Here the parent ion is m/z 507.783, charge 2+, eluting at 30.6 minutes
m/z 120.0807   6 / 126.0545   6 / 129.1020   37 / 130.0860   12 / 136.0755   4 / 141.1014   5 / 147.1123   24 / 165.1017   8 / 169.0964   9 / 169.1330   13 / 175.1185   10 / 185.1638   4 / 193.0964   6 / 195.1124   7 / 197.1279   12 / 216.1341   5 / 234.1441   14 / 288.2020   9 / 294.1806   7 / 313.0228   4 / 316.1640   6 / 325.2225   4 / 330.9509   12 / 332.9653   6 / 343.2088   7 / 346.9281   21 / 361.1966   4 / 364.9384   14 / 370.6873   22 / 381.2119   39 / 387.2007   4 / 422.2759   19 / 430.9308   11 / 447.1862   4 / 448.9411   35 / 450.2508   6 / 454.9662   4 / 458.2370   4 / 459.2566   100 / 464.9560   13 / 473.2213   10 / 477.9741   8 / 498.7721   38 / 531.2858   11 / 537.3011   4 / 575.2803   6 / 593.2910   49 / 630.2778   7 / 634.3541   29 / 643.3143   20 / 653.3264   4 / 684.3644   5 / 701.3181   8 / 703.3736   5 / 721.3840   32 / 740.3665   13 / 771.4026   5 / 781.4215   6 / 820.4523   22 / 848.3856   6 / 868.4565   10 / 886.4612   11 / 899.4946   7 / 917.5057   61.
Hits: {"PPVKPDFSK": 0.99}
Formula: C48H75N11O13 | Calculated monoisotopic mass: 1013.5546 Da | Cleavages seen: 7 of 8 | Protein match: Histone chaperone ASF1A (ASF1A, Q9Y294) | Taxon: Homo sapiens | Order not fixed by the main ion series: P5-D6
Fragment matches: 147.1123 -> y1 +K | 234.1441 -> y2 +S | 381.2119 -> y3 +F | 593.2910 -> y5 +PD | 721.3840 -> y6 +K | 361.1966 -> y6++ | 820.4523 -> y7 +V | 917.5057 -> y8 +P | 459.2566 -> y8++ | 195.1124 -> b2 +PP | 294.1806 -> b3 +V | 422.2759 -> b4 +K | 634.3541 -> b6 +PD | 781.4215 -> b7 +F | 868.4565 -> b8 +S | 129.1020 -> y1-H2O | 130.0860 -> y1-NH3 | 216.1341 -> y2-H2O | 575.2803 -> y5-H2O | 703.3736 -> y6-H2O | 899.4946 -> y8-H2O | 450.2508 -> y8-H2O++ | 498.7721 -> precursor-H2O++ | 169.1330 -> internal PV-CO | 197.1279 -> internal PV | 325.2225 -> internal PVK | 447.1862 -> internal PDFS | 537.3011 -> internal PVKPD | 684.3644 -> internal PVKPDF | 120.0807 -> imm F

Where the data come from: The material is from Homo sapiens. Peptide fragmentation: HCD.